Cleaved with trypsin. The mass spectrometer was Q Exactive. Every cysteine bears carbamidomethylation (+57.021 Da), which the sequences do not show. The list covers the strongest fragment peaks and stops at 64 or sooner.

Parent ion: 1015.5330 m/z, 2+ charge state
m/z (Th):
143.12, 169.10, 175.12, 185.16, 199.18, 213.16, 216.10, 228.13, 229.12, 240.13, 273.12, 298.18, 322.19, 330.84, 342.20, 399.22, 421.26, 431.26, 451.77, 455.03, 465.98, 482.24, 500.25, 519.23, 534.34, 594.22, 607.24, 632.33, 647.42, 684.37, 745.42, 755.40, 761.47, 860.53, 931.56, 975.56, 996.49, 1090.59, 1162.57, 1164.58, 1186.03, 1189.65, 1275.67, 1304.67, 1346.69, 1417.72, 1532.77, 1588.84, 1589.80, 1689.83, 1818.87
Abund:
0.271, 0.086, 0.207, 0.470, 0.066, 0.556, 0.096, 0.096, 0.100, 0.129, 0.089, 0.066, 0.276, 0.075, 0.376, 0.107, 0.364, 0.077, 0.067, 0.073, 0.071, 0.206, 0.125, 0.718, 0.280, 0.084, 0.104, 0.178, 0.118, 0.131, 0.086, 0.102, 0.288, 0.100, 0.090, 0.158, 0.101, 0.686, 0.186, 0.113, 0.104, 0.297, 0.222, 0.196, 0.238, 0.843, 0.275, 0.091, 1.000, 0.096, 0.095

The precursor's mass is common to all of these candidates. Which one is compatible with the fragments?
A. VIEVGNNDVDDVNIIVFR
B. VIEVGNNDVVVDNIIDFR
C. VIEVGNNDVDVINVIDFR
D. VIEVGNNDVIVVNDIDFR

The answer is A.

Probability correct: 99%
Peaks accounted for:
175.12 y1+
185.16 a2+
213.16 b2+
228.13 int(NI)
229.12 int(EV)
322.19 y2+
342.20 b3+
421.26 y3+
534.34 y4+
647.42 y5+
761.47 y6+
860.53 y7+
975.56 y8+
1090.59 y9+
1189.65 y10+
1304.67 y11+
1532.77 y13+
1589.80 y14+